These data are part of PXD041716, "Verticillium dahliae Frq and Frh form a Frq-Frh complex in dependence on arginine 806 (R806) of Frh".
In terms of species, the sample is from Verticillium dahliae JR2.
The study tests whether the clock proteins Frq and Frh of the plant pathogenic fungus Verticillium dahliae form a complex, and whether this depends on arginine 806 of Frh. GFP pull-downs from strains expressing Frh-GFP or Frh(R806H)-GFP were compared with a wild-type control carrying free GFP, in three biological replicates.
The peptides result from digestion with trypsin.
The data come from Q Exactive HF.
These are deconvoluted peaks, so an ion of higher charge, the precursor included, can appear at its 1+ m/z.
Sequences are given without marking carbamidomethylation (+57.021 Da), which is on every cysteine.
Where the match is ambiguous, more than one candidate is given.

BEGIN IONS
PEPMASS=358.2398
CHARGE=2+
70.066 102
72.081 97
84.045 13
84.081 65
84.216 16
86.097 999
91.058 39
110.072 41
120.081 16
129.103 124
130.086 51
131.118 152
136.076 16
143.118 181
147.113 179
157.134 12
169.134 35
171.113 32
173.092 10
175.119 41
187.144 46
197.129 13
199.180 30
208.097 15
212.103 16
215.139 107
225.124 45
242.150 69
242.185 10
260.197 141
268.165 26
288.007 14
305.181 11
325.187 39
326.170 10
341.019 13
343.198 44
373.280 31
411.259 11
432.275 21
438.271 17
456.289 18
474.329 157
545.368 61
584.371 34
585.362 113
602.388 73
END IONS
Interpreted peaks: imm K-NH3 (84.081) | imm L/I (86.097) | y1-H2O+ (129.103) | y1-NH3+ (130.086) | int LG-CO (143.118) | y1+ (147.113) | a2+ (157.134) | int LG (171.113) | int TL-CO (187.144) | int TL-H2O (197.129) | int TL (215.139) | b3+ (242.150) | y2-H2O+ (242.185) | y2+ (260.197) | b4-H2O+ (325.187) | b4+ (343.198) | y3+ (373.280) | b5-H2O+ (438.271) | y4+ (474.329)
Likeliest peptide: ALGTLIK
Conf.: 85%
Mods: none
Elemental formula: C33H62N8O9
Mass error: +1.5 ppm
Matched intensity: 68%
Bond coverage: 4 of 6
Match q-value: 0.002
Observed mass: 714.465 Da
Stretches of unproven order: A1-G3